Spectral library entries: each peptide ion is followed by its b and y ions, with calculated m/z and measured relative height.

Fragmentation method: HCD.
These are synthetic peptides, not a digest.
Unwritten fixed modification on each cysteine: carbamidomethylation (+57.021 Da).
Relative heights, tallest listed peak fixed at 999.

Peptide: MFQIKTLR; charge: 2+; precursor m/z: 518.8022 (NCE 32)
175.1190 | 290 y1
279.1162 | 310 b2
288.2030 | 70 y2
379.7478 | 220 y6 2+
389.2507 | 330 y3
407.1747 | 430 b3
453.2820 | 759 y7 2+
517.3456 | 829 y4
630.4297 | 909 y5
758.4883 | 999 y6
905.5567 | 280 y7

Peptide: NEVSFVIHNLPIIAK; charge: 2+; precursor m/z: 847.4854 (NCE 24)
147.1128 | 285 y1
218.1499 | 652 y2
244.0928 | 510 b2
331.2340 | 367 y3
343.1612 | 469 b3
430.1932 | 184 b4
444.3181 | 61 y4
541.3708 | 795 y5
559.3582 | 61 y10 2+
577.2617 | 102 b5
577.3036 | 61 b10 2+
625.8300 | 367 b11 2+
632.8925 | 102 y11 2+
654.4549 | 122 y6
676.3301 | 428 b6
676.4084 | 469 y12 2+
682.3721 | 163 b12 2+
725.9427 | 714 y13 2+
738.9141 | 61 b13 2+
768.4978 | 510 y7
774.4327 | 122 b14 2+
789.4141 | 163 b7
905.5567 | 999 y8
926.4730 | 245 b8
1018.6407 | 897 y9
1117.7092 | 428 y10
1153.6000 | 836 b10
1264.7776 | 245 y11
1351.8097 | 591 y12
1363.7368 | 428 b12
1450.8781 | 102 y13
1476.8209 | 571 b13
1547.8580 | 163 b14

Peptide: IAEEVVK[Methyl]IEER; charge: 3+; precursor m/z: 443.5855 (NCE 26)
175.1190 | 20 y1
185.1284 | 60 b2
304.1616 | 50 y2
344.7030 | 10 y5 2+
394.2372 | 20 y6 2+
443.7715 | 50 y7 2+
508.2928 | 100 y8 2+
546.2882 | 20 y4
572.8140 | 529 y9 2+
608.3326 | 999 y10 2+
688.3988 | 20 y5
787.4672 | 10 y6

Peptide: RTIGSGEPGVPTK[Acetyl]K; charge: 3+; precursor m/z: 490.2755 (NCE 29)
147.1128 | 40 y1
258.1630 | 200 y4 2+
317.2183 | 110 y2
371.2401 | 30 b3
384.7343 | 539 y7 2+
399.7089 | 10 b8 2+
418.2660 | 70 y3
428.2196 | 40 b9 2+
428.2616 | 40 b4
477.7538 | 30 b10 2+
515.3188 | 999 y4
572.3151 | 220 b6
614.3872 | 50 y5
671.4086 | 140 y6
701.3577 | 799 b7
768.4614 | 230 y7
855.4319 | 430 b9
954.5003 | 60 b10

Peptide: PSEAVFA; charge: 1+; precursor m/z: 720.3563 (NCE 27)
185.0921 | 40 b2
237.1234 | 50 y2
314.1347 | 160 b3
385.1718 | 639 b4
484.2402 | 999 b5
631.3086 | 470 b6

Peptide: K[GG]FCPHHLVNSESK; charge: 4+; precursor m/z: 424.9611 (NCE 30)
147.1128 | 340 y1
225.6134 | 90 y4 2+
234.1448 | 949 y2
363.1874 | 150 y3
450.2195 | 460 y4
457.2405 | 220 y8 2+
461.2111 | 390 b6 2+
517.7531 | 220 b7 2+
525.7700 | 190 y9 2+
564.2624 | 999 y5
567.2873 | 100 b8 2+
574.2964 | 330 y10 2+
663.3308 | 290 y6
727.8459 | 140 y12 2+
776.4149 | 260 y7
784.3559 | 150 b5
913.4738 | 250 y8

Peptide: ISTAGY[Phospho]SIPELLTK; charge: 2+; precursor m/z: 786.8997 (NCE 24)
147.1128 | 30 y1
201.1234 | 50 b2
248.1605 | 160 y2
302.1711 | 60 b3
361.2445 | 120 y3
373.2082 | 100 b4
430.2296 | 30 b5
474.3286 | 70 y4
600.7993 | 100 y10 2+
603.3712 | 20 y5
636.3178 | 260 y11 2+
673.2593 | 130 b6
686.8416 | 619 y12 2+
700.4240 | 999 y6
730.3577 | 240 y13 2+
760.2913 | 70 b7
813.5081 | 110 y7
873.3754 | 140 b8
900.5400 | 250 y8
1099.4707 | 30 b10
1143.5697 | 160 y9
1200.5912 | 559 y10
1212.5548 | 40 b11
1271.6283 | 180 y11
1325.6389 | 40 b12
1372.6760 | 50 y12
1459.7080 | 20 y13

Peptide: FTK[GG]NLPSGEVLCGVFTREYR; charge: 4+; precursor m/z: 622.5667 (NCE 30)
175.1190 | 70 y1
249.1234 | 70 b2
303.1557 | 20 b4 2+
338.1823 | 220 y2
359.6978 | 30 b5 2+
396.5257 | 20 y9 3+
408.2242 | 50 b6 2+
434.2204 | 40 y10 3+
436.2247 | 30 y6 2+
451.7402 | 20 b7 2+
467.2432 | 10 y11 3+
491.2613 | 30 b3
514.2696 | 180 y8 2+
544.7722 | 40 b9 2+
590.6262 | 430 y15 3+
594.2849 | 679 y9 2+
605.3042 | 110 b4
628.3209 | 20 y16 3+
650.8270 | 999 y10 2+
700.3612 | 649 y11 2+
717.3615 | 10 b18 3+
718.3882 | 350 b5
747.0478 | 30 y18 3+
764.8824 | 220 y12 2+
793.3932 | 649 y13 2+
836.9092 | 949 y14 2+
885.4356 | 689 y15 2+
902.4730 | 20 b7
941.9777 | 20 y16 2+
959.4945 | 20 b8
998.9991 | 40 y17 2+
1088.5371 | 60 b9
1187.6055 | 20 b10

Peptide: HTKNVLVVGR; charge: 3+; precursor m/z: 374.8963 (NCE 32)
175.1190 | 769 y1
232.1404 | 150 y2
239.1139 | 120 b2
241.1295 | 20 b4 2+
290.6637 | 50 b5 2+
331.2088 | 549 y3
367.2088 | 60 b3
430.2773 | 999 y4
481.2518 | 50 b4
543.3613 | 330 y5
580.3202 | 100 b5
642.4297 | 50 y6
693.4042 | 30 b6
756.4727 | 20 y7

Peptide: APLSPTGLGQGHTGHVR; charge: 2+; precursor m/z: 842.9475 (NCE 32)
169.0972 | 280 b2
175.1190 | 160 y1
274.1874 | 50 y2
282.1812 | 170 b3
369.2133 | 350 b4
411.2463 | 40 y3
468.2677 | 120 y4
474.7415 | 30 y9 2+
559.7943 | 100 y11 2+
569.3154 | 140 y5
610.3182 | 80 y12 2+
658.8445 | 789 y13 2+
702.3605 | 490 y14 2+
706.3743 | 110 y6
737.4192 | 50 b8
758.9026 | 60 y15 2+
763.3958 | 190 y7
807.4290 | 200 y16 2+
891.4543 | 120 y8
948.4758 | 470 y9
1061.5599 | 120 y10
1118.5814 | 220 y11
1219.6290 | 160 y12
1316.6818 | 999 y13
1403.7139 | 290 y14
1510.7761 | 30 b16
1516.7979 | 140 y15

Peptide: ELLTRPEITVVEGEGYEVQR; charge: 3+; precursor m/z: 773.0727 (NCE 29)
175.1190 | 154 y1
243.1339 | 154 b2
303.1775 | 128 y2
402.2459 | 179 y3
527.3006 | 179 b9 2+
531.2885 | 256 y4
576.8348 | 205 b10 2+
694.3519 | 230 y5
751.3734 | 589 y6
839.4622 | 51 b7
880.4159 | 230 y7
937.4374 | 999 y8
952.5462 | 102 b8
981.5000 | 51 y17 2+
1038.0420 | 102 y18 2+
1053.5939 | 230 b9
1066.4800 | 589 y9
1152.6624 | 461 b10
1165.5483 | 256 y10
1251.7307 | 230 b11
1264.6168 | 51 y11
1380.7733 | 77 b12